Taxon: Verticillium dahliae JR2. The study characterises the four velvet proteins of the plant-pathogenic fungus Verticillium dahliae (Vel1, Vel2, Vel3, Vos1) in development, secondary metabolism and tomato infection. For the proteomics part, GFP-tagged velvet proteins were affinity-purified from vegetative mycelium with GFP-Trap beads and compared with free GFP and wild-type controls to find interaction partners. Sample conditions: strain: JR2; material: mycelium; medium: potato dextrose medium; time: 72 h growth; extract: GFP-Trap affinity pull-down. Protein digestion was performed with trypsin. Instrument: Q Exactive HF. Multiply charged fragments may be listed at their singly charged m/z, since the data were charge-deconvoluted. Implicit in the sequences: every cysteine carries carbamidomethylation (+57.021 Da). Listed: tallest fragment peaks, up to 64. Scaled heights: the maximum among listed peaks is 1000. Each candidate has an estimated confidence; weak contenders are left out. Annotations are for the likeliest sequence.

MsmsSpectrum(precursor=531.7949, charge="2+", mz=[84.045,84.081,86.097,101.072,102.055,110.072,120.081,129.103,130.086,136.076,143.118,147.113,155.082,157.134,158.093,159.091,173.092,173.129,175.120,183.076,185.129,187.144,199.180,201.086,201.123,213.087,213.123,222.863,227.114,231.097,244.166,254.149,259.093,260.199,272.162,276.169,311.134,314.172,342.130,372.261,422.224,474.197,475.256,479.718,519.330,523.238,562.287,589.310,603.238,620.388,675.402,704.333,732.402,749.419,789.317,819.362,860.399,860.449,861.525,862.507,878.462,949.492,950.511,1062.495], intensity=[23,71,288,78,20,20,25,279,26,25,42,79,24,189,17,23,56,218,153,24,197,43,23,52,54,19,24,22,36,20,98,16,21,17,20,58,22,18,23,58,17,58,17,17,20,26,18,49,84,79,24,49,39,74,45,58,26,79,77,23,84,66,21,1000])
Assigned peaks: {"y1": 147.113, "y2": 244.166, "y3": 372.261, "y4": 519.330, "y6": 749.419, "y7": 878.462, "y8": 949.492, "y8^2": 475.256, "b2": 185.129, "b3": 314.172, "y1-H2O": 129.103, "y1-NH3": 130.086, "y6-NH3": 732.402, "y7-H2O": 860.449, "a2": 157.134, "imm. E-H2O": 84.045, "imm. K-NH3": 84.081, "imm. L/I": 86.097, "imm. E": 102.055, "imm. F": 120.081}
Peptide: LAEETFKPK
Match confidence: almost certain
PTMs: none
Calculated monoisotopic mass: 1061.5757 Da
Intensity explained: 38%
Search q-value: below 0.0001
Stretches of unproven order: E4-T5